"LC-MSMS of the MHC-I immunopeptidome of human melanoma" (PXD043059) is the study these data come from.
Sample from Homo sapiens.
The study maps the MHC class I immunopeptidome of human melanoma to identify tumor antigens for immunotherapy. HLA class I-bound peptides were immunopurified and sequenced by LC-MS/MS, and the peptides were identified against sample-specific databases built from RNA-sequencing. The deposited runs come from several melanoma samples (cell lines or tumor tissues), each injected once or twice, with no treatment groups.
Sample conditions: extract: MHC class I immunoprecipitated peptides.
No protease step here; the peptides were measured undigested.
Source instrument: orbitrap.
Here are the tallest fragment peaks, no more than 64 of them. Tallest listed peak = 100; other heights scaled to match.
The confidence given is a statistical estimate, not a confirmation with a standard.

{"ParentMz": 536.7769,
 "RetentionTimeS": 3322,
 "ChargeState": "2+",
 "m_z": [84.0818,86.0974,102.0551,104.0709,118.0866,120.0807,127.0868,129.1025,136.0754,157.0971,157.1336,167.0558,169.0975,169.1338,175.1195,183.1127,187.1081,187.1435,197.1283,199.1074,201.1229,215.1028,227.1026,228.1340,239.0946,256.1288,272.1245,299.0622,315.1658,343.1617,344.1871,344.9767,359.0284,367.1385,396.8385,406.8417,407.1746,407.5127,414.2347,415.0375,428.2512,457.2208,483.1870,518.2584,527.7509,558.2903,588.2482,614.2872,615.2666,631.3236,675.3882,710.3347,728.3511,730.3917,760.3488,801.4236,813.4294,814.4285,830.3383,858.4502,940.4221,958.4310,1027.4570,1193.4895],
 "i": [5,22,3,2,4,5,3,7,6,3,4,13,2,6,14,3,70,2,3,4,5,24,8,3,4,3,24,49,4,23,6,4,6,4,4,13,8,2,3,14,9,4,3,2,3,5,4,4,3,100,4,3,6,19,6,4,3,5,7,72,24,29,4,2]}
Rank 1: DVGAVPMVER (99%)
Modifications: none | Calculated mass: 1071.5383 Da | Precursor error: +0.9 ppm | Explained intensity: 53% | Bond coverage: 5 of 9 | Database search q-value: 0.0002 | Protein's organism: Homo sapiens | Order not fixed by the main ion series: D1-V2, P6-E9
Peak annotations: imm(E) = 102.0551, internal VG-CO = 129.1025, internal VG = 157.0971, internal VP-CO = 169.1338, y1 = 175.1195, a2 = 187.1081, internal VP = 197.1283, b2 = 215.1028, internal VGA = 228.1340, b3 = 272.1245, a4 = 315.1658, b4 = 343.1617, y5 = 631.3236, y6 = 730.3917, y7 = 801.4236, y8 = 858.4502